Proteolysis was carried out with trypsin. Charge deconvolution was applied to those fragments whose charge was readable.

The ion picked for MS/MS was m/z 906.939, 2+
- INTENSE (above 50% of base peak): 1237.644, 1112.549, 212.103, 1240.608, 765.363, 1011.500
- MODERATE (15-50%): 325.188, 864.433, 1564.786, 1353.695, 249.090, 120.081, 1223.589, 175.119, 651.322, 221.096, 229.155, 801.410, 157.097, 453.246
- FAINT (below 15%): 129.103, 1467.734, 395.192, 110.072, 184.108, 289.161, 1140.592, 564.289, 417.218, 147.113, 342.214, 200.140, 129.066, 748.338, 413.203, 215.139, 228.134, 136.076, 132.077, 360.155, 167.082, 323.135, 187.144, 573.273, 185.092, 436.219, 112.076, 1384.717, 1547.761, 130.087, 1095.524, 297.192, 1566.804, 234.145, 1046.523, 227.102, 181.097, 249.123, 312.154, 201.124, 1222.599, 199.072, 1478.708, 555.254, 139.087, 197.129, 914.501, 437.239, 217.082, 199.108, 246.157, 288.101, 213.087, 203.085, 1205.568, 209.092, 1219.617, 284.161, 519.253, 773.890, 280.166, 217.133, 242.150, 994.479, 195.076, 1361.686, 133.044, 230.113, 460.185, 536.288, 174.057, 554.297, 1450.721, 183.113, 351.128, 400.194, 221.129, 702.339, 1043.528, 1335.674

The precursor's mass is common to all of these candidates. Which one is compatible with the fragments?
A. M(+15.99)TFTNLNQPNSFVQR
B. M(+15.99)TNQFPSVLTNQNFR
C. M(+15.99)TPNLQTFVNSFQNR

Candidate C. Matching b and y ions: 3 for A, 5 for B and 16 for C.

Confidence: 0.99
Annotation: 120.081: F immonium, 175.119: y1, 181.097: TP-H2O internal, 184.108: PN-CO internal, 185.092: b2-CH4SO, 199.108: TP internal, 200.140: NL-CO internal, 212.103: PN internal, 221.096: a2, 221.129: TF-CO internal, 228.134: NL internal, 230.113: QT internal, 242.150: LQ internal, 249.090: b2, 249.123: TF internal, 289.161: y2, 325.188: PNL internal, 400.194: y3-NH3, 417.218: y3, 453.246: PNLQ internal, 460.185: b4, 554.297: PNLQT internal, 564.289: y4, 573.273: b5, 651.322: y5, 748.338: y6-NH3, 765.363: y6, 773.890: y13-H2O^2+, 864.433: y7, 994.479: y8-NH3, 1011.500: y8, 1095.524: y9-NH3, 1112.549: y9, 1222.599: y10-H2O, 1223.589: y10-NH3, 1240.608: y10, 1335.674: y11-H2O, 1353.695: y11, 1467.734: y12, 1547.761: y13-NH3, 1564.786: y13